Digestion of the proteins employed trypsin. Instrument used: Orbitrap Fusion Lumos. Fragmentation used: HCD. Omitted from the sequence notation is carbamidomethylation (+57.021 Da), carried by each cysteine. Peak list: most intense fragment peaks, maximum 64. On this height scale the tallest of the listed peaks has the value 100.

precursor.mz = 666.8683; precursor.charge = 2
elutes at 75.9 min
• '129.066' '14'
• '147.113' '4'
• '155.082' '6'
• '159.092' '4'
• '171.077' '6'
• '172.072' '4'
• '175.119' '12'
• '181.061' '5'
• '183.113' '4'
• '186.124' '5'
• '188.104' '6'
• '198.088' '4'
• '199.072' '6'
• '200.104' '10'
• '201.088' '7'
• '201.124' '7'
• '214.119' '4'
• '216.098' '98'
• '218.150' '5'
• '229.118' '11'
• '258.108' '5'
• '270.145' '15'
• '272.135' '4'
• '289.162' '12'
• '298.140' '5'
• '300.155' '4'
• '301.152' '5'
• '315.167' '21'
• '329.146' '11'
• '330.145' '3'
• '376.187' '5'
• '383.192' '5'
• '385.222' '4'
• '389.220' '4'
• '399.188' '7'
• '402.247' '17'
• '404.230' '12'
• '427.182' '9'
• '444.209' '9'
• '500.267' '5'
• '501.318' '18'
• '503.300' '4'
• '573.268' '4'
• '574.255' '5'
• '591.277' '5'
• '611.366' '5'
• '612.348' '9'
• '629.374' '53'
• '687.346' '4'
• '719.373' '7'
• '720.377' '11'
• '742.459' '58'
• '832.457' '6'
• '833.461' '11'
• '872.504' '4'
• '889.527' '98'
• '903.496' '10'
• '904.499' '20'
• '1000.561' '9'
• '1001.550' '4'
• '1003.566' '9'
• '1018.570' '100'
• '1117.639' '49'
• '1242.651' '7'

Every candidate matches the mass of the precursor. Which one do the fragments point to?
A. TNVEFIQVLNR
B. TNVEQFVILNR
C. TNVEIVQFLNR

A, peptide TNVEFIQVLNR. Looking at matched b and y ions, we get 13 for A, 9 for B and 9 for C.

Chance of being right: 99%
Labelled peaks: y8+ at 1018.57, b2+ at 216.10, y7+ at 889.53, y6+ at 742.46, y5+ at 629.37, y9+ at 1117.64, b3+ at 315.17, y4+ at 501.32, y3+ at 402.25, y2+ at 289.16, y1+ at 175.12, int. VE at 229.12, y8-H2O+ at 1000.56, b4-NH3+ at 427.18, y5-NH3+ at 612.35, b4+ at 444.21, int. VE-CO at 201.12, b2-NH3+ at 199.07, a2+ at 188.10, b5-NH3+ at 574.26, int. NV-CO at 186.12, int. VEF at 376.19, b3-NH3+ at 298.14, b5+ at 591.28, int. FIQ at 389.22, b5-H2O+ at 573.27, b2-H2O+ at 198.09, y7-NH3+ at 872.50, y8-NH3+ at 1001.55, y2-NH3+ at 272.14, int. NV at 214.12, y3-NH3+ at 385.22
Probable co-eluting peptide: AGAEVALSEVWAK (2+, m/z 665.85): b2+ at 129.07, y1+ at 147.11, b3+ at 200.10, y2+ at 218.15, b4+ at 329.15, y3+ at 404.23, y4+ at 503.30, y6+ at 719.37, y7+ at 832.46, y8+ at 903.50